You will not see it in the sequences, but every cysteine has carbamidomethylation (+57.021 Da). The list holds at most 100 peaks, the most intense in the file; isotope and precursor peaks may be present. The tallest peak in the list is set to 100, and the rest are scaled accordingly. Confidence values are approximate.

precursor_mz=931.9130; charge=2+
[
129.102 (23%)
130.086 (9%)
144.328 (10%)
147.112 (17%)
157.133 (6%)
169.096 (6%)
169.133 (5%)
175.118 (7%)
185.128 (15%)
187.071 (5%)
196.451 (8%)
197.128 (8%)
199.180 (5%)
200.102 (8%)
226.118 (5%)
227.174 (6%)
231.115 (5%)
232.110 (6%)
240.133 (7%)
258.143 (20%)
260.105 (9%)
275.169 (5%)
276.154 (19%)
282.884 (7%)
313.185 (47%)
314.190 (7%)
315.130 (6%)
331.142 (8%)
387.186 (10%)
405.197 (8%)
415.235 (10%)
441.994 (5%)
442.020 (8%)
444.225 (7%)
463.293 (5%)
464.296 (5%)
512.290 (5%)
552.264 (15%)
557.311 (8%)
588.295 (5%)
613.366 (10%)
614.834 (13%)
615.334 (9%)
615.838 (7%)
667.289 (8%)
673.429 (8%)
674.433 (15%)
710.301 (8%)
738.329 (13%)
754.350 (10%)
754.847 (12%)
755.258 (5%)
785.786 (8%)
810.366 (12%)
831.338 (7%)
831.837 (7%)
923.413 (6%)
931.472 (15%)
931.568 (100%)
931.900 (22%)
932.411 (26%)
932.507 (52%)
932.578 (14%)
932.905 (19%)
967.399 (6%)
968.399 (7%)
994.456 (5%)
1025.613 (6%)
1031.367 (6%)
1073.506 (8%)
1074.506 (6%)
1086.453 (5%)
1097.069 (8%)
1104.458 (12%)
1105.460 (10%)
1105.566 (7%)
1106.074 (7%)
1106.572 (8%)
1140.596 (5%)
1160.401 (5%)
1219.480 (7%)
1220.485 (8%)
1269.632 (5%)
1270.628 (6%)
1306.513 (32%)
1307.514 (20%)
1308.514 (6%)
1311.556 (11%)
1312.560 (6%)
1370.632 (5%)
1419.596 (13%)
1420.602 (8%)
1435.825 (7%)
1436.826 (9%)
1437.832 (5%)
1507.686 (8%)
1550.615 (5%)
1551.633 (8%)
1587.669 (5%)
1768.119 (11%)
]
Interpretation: LAQMISDHNDADFEEK, 0.99
Calculated mass: 1861.8152 Da
Mass error: -2.0 ppm
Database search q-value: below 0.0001
Protein match: Ubiquitin associated protein 2-like (UBAP2L, A0A671VQJ6)
Neutral mass: 1861.811 Da
Stretches of unproven order: L1-A2, N9-D10
Fragment annotation: 129.102 = y1-H2O, 130.086 = y1-NH3, 147.112 = y1, 157.133 = a2, 185.128 = b2, 258.143 = y2-H2O, 276.154 = y2, 313.185 = b3, 314.190 = b3 iso1, 331.142 = int AQM, 387.186 = y3-H2O, 405.197 = y3, 444.225 = b4, 552.264 = y4, 557.311 = b5, 667.289 = y5, 710.301 = y12++, 738.329 = y6, 831.338 = y14-NH3++, 831.837 = y14-NH3++ iso1, 967.399 = y8, 968.399 = y8 iso1, 1086.453 = y9-H2O, 1104.458 = y9, 1105.460 = y9 iso1, 1219.480 = y10, 1220.485 = y10 iso1, 1306.513 = y11, 1307.514 = y11 iso1, 1308.514 = y11 iso2, 1311.556 = b12, 1312.560 = b12 iso1, 1419.596 = y12, 1420.602 = y12 iso1, 1587.669 = b14

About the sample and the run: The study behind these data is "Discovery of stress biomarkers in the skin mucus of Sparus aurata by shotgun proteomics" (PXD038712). The origin of the sample is Sparus aurata. Sample conditions: material: skin mucus; treatment: hypoxia. Digested with trypsin. The measurements were made on Q Exactive.